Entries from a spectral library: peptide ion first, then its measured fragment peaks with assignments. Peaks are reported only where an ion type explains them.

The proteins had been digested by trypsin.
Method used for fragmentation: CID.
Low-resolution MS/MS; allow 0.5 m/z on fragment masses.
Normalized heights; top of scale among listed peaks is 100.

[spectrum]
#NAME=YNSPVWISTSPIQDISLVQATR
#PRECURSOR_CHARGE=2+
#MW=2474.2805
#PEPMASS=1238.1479
1729.45, 28.3 <y16 13C>
1728.49, 21.8 <y16>
1427.41, 27.3 <y13>
1341.32, 61.2 <y12 13C>
1340.32, 100.0 <y12>
1135.12, 19.5 <b10>
1130.21, 12.3 <y10>
1099.36, 61.2 <y20 2+>
1055.95, 27.0 <y19 2+>
1048.22, 11.6 <b9>
1003.25, 13.9 <y9 13C>
1002.21, 26.3 <y9>
957.92, 12.5 <y17 2+>
929.11, 12.8 <b8-H2O>
888.19, 12.2 <y8 13C>
887.15, 17.5 <y8>
861.09, 12.2 <b7 13C>
860.19, 24.4 <b7>
844.16, 13.9 <b7-NH3 13C>
843.09, 50.2 <b7-NH3>
842.18, 15.0 <b7-H2O>
774.15, 40.7 <y7>
730.06, 16.5 <b6-NH3>
729.09, 11.8 <b6-H2O>
574.11, 18.4 <y5>
475.09, 22.8 <y4>
Confidence in the match: near certain, 99%

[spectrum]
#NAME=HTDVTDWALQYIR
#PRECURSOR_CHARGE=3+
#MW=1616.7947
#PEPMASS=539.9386
927.04, 13.0 <b8 13C>
925.99, 31.5 <b8>
763.26, 9.1 <y6>
722.40, 43.9 <b12 2+>
693.11, 13.5 <y5 13C>
692.21, 36.4 <y5>
668.98, 8.7 <b6>
665.50, 43.4 <b11 2+>
584.13, 14.3 <b10 2+>
583.18, 8.8 <y9 2+>
580.13, 22.7 <y4 13C>
579.10, 59.9 <y4>
562.12, 7.9 <y4-NH3>
533.16, 52.0 <y8 2+>
520.26, 100.0 <b9 2+>
475.19, 9.1 <y7 2+>
463.71, 70.3 <b8 2+>
451.11, 40.7 <y3>
428.28, 21.2 <b7 2+>
346.69, 17.3 <y5 2+>
290.22, 10.1 <y4 2+>
288.10, 24.9 <y2>
175.08, 14.7 <y1>
Confidence in the match: near certain, 99%

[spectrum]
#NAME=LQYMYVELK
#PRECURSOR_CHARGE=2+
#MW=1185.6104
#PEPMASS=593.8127
946.14, 58.0 <y7 13C>
945.16, 100.0 <y7>
798.14, 5.4 <b6>
783.12, 8.0 <y6 13C>
782.15, 18.1 <y6>
652.10, 3.9 <y5 13C>
651.24, 9.5 <y5>
537.12, 10.1 <y8 2+>
536.08, 3.0 <b4>
488.12, 6.1 <y4>
406.07, 3.0 <b3 13C>
405.07, 11.3 <b3>
390.14, 1.8 <y3 13C>
389.09, 5.3 <y3>
371.09, 4.4 <y3-H2O>
260.08, 4.6 <y2>
242.07, 39.8 <b2>
225.05, 6.5 <b2-NH3>
Confidence in the match: near certain, 99%